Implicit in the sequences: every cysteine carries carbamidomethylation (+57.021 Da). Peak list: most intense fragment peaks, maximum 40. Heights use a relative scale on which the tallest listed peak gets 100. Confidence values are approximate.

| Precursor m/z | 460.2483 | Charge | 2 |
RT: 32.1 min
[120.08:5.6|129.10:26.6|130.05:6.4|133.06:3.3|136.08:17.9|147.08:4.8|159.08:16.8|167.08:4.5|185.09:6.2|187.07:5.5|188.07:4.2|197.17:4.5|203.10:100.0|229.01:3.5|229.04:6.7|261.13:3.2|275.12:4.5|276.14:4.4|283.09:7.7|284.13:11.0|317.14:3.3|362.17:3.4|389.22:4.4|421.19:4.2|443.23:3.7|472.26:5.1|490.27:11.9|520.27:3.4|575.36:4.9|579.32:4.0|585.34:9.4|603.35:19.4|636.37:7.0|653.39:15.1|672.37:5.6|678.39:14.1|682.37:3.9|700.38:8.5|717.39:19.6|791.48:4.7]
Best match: KM(+15.99)LTINPS - secure, 99%
Modified residues: oxidation on M2; Calculated mass: 918.4845 Da; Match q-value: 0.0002; Protein match: Calcium/calmodulin-dependent protein kinase type II subunit alpha (CAMK2A, Q9UQM7); Protein positions: 250-257
Labelled peaks: 185.09 -> y2-H2O, 203.10 -> y2, 261.13 -> int. M(+15.99)L, 276.14 -> b2, 317.14 -> y3, 362.17 -> int. M(+15.99)LT, 389.22 -> b3, 472.26 -> b4-H2O, 490.27 -> b4, 575.36 -> a5, 585.34 -> b5-H2O, 603.35 -> b5, 653.39 -> b6-CH4SO, 717.39 -> b6

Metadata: Organism of origin: Homo sapiens. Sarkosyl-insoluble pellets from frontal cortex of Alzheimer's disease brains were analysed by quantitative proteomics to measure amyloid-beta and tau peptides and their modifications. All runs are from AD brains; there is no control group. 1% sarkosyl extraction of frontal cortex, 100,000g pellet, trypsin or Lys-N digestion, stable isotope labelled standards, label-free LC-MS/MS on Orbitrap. Sample conditions: material: frontal cortex; clinical group: Alzheimer's disease. Digestion was done with Lys-N. Fragment spectra were generated by HCD and measured on Orbitrap Eclipse.